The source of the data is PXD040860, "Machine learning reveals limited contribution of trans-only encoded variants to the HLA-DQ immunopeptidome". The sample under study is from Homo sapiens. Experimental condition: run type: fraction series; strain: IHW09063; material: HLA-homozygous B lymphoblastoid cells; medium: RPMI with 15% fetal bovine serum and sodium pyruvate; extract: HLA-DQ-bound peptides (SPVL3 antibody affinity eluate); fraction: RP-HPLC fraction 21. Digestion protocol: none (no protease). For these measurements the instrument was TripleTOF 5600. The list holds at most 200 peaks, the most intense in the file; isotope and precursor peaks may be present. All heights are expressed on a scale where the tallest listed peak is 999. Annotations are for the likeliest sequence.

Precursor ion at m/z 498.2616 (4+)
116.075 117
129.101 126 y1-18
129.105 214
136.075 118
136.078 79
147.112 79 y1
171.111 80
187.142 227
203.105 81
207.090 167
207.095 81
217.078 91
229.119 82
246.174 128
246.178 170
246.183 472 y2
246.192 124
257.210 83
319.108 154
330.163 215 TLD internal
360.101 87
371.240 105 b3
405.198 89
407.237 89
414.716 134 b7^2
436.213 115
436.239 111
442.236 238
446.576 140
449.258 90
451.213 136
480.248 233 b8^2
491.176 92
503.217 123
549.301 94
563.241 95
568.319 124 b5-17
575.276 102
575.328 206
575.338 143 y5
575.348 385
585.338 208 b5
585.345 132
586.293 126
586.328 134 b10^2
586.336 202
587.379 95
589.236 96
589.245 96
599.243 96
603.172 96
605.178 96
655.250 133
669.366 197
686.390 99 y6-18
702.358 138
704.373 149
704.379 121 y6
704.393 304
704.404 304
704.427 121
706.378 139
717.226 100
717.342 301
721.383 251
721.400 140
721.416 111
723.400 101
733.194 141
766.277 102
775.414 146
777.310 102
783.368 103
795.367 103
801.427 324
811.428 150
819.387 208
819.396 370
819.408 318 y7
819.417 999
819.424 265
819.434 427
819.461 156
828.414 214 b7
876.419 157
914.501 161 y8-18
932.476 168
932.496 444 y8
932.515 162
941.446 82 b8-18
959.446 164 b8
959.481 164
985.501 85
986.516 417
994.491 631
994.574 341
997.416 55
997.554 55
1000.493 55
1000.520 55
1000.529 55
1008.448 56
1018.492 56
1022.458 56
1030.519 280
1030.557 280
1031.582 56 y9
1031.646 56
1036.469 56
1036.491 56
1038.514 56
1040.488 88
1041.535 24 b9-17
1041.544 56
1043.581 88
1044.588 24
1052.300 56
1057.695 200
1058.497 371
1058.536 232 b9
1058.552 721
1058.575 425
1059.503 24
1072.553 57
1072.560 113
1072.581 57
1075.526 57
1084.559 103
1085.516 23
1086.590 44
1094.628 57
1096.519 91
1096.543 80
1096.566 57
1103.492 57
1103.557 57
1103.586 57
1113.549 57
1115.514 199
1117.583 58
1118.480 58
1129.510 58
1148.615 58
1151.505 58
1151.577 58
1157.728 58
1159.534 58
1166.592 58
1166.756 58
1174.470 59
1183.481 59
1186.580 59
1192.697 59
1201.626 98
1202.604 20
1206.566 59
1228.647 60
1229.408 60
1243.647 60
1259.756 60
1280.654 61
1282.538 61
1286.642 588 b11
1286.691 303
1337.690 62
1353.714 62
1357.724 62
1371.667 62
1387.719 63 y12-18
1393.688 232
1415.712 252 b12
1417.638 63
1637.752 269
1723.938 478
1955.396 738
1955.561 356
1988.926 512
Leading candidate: KNKVDENMVIDETLDVK
Assignment confidence: confident, 99%
Matched intensity: 18%
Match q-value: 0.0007
Protein: Amyloid beta precursor like protein 2 (APLP2, Q06481)
Species: Homo sapiens
Neutral mass: 1989.017 Da
Order taken from the database: K1-K3, V4-D5, E6-N7, T13-D15